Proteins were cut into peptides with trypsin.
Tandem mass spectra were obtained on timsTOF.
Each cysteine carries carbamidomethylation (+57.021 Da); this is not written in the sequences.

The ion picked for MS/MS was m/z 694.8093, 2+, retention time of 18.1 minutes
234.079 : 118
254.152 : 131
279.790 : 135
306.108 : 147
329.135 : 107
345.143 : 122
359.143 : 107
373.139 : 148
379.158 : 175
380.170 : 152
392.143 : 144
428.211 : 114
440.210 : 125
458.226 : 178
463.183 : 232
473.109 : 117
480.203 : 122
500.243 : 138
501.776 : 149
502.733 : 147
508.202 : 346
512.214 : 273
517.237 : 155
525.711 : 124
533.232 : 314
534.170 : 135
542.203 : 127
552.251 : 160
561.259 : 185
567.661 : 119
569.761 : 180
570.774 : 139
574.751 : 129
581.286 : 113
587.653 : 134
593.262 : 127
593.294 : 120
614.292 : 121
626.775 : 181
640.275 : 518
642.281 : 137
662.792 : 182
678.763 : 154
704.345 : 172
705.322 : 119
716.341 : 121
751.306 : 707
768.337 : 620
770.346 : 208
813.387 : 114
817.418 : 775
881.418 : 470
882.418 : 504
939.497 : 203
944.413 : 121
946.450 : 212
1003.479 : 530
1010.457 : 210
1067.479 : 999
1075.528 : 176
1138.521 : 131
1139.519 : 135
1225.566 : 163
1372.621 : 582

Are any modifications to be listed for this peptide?
Yes. Modification entry: oxidation on M9 and oxidation on M10.

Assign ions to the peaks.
[(512.214, "y4"), (640.275, "y5 +Q"), (768.337, "y6 +Q"), (881.418, "y7 +L"), (1010.457, "y8 +E"), (1067.479, "y9 +G"), (1138.521, "y10 +A"), (569.761, "y10++"), (379.158, "b4"), (508.202, "b5 +E"), (751.306, "y6-NH3"), (817.418, "y7-CH4SO"), (1003.479, "y9-CH4SO"), (480.203, "a5"), (428.211, "GELQ internal"), (517.237, "LQQM[Oxidation] internal"), (882.418, "y7 iso1"), (1139.519, "y10 iso1")]

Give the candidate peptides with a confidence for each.
YSAGELQQM[Oxidation]M[Oxidation]AK (99%)

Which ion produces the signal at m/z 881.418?
m/z 881.418 is labelled y7, which refers to the last 7 residues (LQQMMAK), charge 1+.

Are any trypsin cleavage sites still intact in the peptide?
Zero.

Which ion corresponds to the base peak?
m/z 1067.479 corresponds to y9, i.e. the last 9 residues (GELQQMMAK), charge 1+.